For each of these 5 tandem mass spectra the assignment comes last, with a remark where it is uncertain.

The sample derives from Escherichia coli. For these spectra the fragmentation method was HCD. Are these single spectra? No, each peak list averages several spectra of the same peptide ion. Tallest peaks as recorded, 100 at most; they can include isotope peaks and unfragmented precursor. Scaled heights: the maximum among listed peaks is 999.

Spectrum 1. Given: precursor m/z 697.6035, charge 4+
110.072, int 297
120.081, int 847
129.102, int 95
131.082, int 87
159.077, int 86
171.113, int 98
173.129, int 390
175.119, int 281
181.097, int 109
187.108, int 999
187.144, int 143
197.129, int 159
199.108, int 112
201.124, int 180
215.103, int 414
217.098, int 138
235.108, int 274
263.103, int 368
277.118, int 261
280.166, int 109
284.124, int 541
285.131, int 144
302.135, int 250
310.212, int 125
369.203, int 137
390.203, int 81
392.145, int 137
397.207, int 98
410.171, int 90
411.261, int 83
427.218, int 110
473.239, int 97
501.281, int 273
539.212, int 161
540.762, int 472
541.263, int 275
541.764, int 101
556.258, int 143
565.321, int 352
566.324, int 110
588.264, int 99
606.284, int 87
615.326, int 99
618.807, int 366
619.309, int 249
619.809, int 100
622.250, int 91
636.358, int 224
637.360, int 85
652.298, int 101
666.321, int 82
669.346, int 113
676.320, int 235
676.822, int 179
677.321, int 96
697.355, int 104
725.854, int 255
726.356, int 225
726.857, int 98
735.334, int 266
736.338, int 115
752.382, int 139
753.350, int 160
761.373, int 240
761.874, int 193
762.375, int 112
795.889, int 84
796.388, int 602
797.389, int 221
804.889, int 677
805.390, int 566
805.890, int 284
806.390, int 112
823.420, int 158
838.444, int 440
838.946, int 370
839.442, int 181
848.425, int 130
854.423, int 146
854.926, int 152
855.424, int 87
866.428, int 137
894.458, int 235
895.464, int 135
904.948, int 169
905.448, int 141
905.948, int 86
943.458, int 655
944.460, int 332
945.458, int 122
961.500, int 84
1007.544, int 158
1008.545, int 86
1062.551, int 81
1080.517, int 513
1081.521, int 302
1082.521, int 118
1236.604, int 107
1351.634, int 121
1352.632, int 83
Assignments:
- imm(H), 110.072
- imm(F), 120.081
- internal-SA-CO, 131.082
- internal-SA, 159.077
- internal-AV, 171.113
- internal-TV-CO, 173.129
- y1, 175.119
- internal-VS, 187.108
- internal-PV, 197.129
- internal-TV, 201.124
- internal-VD, 215.103
- a2, 235.108
- b2, 263.103
- internal-FE, 277.118
- internal-HF, 285.131
- y3, 369.203
- internal-FEI, 390.203
- internal-DFE, 392.145
- b3, 410.171
- b4, 539.212
- y9^2, 540.762
- y9^2 13C, 541.263
- y9^2 13C2, 541.764
- y5, 565.321
- y5 13C, 566.324
- y11^2, 618.807
- y11^2 13C, 619.309
- y11^2 13C2, 619.809
- y6, 636.358
- y6 13C, 637.360
- b5, 652.298
- y12^2, 676.320
- y12^2 13C, 676.822
- y12^2 13C2, 677.321
- y13^2, 725.854
- y13^2 13C, 726.356
- y13^2 13C2, 726.857
- b6-H2O, 735.334
- b6-H2O 13C, 736.338
- b6, 753.350
- y14^2, 761.373
- y14^2 13C, 761.874
- y14^2 13C2, 762.375
- y15-H2O^2, 795.889
- y7, 796.388
- y7 13C, 797.389
- y15^2, 804.889
- y15^2 13C, 805.390
- y15^2 13C2, 805.890
- y15^2 13C3, 806.390
- a7, 838.444
- a7 13C, 839.442
- b7-H2O, 848.425
- y16^2, 854.423
- y16^2 13C, 854.926
- y16^2 13C2, 855.424
- b7, 866.428
- y17^2, 904.948
- y17^2 13C, 905.448
- y17^2 13C2, 905.948
- y8, 943.458
- y8 13C, 944.460
- y8 13C2, 945.458
- b9-H2O, 1062.551
- y9, 1080.517
- y9 13C, 1081.521
- y9 13C2, 1082.521
- y11, 1236.604
- y12, 1351.634
- y12 13C, 1352.632
Ranking: {"FDFEITLLTVSAVDGVHFC[Carbamidomethyl]APVGHR": "firm"}
PTMs: carbamidomethylation on C19
Theoretical neutral mass: 2786.3850 Da
Matched intensity: 79%
Backbone bonds with an ion: 20 of 24
Taxon: Escherichia coli

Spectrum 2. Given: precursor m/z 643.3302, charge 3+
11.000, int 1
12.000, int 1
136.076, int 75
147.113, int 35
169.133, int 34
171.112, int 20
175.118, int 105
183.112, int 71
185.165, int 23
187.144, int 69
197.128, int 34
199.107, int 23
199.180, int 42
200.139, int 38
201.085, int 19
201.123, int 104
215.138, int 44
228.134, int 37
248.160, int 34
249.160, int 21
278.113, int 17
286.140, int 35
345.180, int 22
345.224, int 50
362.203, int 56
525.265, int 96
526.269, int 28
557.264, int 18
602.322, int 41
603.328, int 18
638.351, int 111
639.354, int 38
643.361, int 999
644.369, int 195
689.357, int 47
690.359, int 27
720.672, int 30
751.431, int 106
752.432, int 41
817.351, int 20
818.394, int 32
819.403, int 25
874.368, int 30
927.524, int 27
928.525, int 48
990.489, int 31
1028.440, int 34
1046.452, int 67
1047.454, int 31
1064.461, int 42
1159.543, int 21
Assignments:
- imm(Y), 136.076
- y1, 147.113
- internal-TI-CO, 187.144
- internal-TI-H2O, 197.128
- a2, 201.123
- internal-TI, 215.138
- y2, 248.160
- internal-YN, 278.113
- y3-NH3, 345.180
- y3, 362.203
- y4, 525.265
- y4 13C, 526.269
- y5, 638.351
- y5 13C, 639.354
- y6, 751.431
- y6 13C, 752.432
- b7-H2O, 817.351
- b8-H2O, 874.368
- b10-H2O, 1046.452
- b10-H2O 13C, 1047.454
- b10, 1064.461
- b11-H2O, 1159.543
Ranking: {"EVYDRGN[Deamidated]GATILLYNTK": "good"}
PTMs: deamidation on N7
Theoretical neutral mass: 1926.9687 Da
Matched intensity: 35%
Backbone bonds with an ion: 7 of 16
Taxon: Escherichia coli

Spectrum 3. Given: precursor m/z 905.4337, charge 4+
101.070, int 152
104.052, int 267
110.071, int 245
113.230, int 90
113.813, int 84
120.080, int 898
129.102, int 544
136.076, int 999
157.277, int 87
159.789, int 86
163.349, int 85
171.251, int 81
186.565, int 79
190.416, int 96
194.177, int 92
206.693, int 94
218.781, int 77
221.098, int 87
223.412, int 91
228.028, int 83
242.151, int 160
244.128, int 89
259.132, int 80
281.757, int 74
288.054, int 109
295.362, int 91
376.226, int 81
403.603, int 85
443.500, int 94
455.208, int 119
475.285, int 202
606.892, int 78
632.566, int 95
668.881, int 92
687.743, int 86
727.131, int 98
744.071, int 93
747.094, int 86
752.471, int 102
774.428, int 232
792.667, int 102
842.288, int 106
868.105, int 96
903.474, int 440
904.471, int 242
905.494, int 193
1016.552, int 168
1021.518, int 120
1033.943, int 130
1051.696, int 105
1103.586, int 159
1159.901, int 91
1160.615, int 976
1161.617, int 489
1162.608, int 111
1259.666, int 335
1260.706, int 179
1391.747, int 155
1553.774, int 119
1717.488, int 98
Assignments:
- imm(Q), 101.070
- imm(M), 104.052
- imm(H), 110.071
- imm(F), 120.080
- y1-H2O, 129.102
- imm(Y), 136.076
- internal-VGS, 244.128
- y4, 475.285
- y7, 774.428
- y8, 903.474
- y8 13C, 904.471
- y9, 1016.552
- y10, 1103.586
- y11, 1160.615
- y11 13C, 1161.617
- y11 13C2, 1162.608
- y12, 1259.666
- y14, 1553.774
Ranking: {"GFKGIM[Oxidation]EGEYDHLPEQAFYMVGSIEEAVEKAK": "fair", "GFKGIMEGEYDHLPEQAFYM[Oxidation]VGSIEEAVEKAK": "speculative"}
Taxon: Escherichia coli

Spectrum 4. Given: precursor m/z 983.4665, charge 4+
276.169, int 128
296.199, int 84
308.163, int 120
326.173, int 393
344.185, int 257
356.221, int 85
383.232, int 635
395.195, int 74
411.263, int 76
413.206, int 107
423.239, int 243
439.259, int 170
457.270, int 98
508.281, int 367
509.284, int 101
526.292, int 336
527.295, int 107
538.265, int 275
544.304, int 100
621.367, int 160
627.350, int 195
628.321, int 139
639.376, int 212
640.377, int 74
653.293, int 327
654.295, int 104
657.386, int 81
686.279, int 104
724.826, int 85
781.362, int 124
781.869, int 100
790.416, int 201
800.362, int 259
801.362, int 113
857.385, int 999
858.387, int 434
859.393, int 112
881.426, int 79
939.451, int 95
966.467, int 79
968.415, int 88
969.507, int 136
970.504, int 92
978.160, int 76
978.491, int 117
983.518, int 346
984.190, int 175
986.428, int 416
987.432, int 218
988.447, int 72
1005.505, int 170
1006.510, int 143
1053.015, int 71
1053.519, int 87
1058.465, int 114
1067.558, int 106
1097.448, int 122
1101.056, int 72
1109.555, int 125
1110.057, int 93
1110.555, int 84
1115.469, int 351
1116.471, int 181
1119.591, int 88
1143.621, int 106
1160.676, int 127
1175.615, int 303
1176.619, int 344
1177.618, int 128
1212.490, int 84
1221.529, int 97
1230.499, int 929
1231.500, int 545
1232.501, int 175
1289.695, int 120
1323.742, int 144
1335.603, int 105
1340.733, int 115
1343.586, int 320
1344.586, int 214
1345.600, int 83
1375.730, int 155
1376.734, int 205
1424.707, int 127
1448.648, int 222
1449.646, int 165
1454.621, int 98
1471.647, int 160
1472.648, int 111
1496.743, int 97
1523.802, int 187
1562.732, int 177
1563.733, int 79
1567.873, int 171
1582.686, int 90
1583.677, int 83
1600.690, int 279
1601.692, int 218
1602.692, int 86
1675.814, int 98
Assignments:
- y2, 276.169
- b3-H2O, 326.173
- b3, 344.185
- internal-LIE, 356.221
- internal-LSLP, 411.263
- y3, 423.239
- b4-H2O, 439.259
- b4, 457.270
- b5-H2O, 526.292
- b5-H2O 13C, 527.295
- y4, 538.265
- b5, 544.304
- b6-H2O, 639.376
- b6-H2O 13C, 640.377
- y5, 653.293
- y5 13C, 654.295
- b6, 657.386
- internal-PGSEWE, 686.279
- y6, 800.362
- y6 13C, 801.362
- y7, 857.385
- y7 13C, 858.387
- y7 13C2, 859.393
- b16^2, 939.451
- y8-H2O, 968.415
- y8, 986.428
- y8 13C, 987.432
- y8 13C2, 988.447
- b18^2, 1053.015
- b18^2 13C, 1053.519
- b19^2, 1109.555
- b19^2 13C, 1110.057
- b19^2 13C2, 1110.555
- y9, 1115.469
- y9 13C, 1116.471
- y10-H2O, 1212.490
- y10, 1230.499
- y10 13C, 1231.500
- y10 13C2, 1232.501
- y11, 1343.586
- y11 13C, 1344.586
- y11 13C2, 1345.600
- y12-NH3, 1454.621
- y12, 1471.647
- y12 13C, 1472.648
- y13-H2O, 1582.686
- y13-H2O 13C, 1583.677
- y13, 1600.690
- y13 13C, 1601.692
- y13 13C2, 1602.692
Ranking: {"ETILSLPGSEWEKEDYLNLIEQLDEEGFDDFTR": "firm"}
PTMs: none
Theoretical neutral mass: 3929.8371 Da
Matched intensity: 58%
Backbone bonds with an ion: 19 of 32
Taxon: Escherichia coli

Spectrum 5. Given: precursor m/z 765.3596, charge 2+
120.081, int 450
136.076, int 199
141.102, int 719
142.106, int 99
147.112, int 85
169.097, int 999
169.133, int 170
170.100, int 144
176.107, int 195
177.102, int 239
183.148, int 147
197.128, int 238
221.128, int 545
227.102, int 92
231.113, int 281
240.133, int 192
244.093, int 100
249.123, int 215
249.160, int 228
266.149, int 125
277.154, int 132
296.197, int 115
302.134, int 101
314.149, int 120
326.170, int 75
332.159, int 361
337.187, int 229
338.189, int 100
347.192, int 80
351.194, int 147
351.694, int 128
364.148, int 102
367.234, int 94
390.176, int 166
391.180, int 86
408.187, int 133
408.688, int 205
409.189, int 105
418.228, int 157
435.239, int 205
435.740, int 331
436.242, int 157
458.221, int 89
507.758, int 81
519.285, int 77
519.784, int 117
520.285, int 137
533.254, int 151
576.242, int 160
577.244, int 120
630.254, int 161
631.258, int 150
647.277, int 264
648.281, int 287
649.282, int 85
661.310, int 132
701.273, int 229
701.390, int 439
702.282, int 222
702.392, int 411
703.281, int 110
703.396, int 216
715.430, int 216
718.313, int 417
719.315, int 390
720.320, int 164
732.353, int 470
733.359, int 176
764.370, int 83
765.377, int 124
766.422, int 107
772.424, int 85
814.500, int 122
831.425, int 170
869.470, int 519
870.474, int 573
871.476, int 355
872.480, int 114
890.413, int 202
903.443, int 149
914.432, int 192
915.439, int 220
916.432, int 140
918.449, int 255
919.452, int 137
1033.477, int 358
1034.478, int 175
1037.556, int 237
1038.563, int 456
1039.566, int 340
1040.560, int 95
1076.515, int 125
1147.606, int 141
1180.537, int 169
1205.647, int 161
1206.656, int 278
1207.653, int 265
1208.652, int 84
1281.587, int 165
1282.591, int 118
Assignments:
- imm(F), 120.081
- y1, 147.112
- a2, 221.128
- b2-H2O, 231.113
- b2, 249.123
- internal-DSV, 302.134
- b3-H2O, 332.159
- y3, 347.192
- internal-TFD, 364.148
- y4, 418.228
- y5, 533.254
- y6, 661.310
- y7, 732.353
- y7 13C, 733.359
- y8, 831.425
- y9, 918.449
- y9 13C, 919.452
- y10, 1033.477
- y10 13C, 1034.478
- y11, 1180.537
- y12, 1281.587
- y12 13C, 1282.591
Ranking: {"FTTFDSVAQDAAEK": "firm"}
PTMs: none
Theoretical neutral mass: 1528.7046 Da
Matched intensity: 23%
Backbone bonds with an ion: 11 of 13
Taxon: Escherichia coli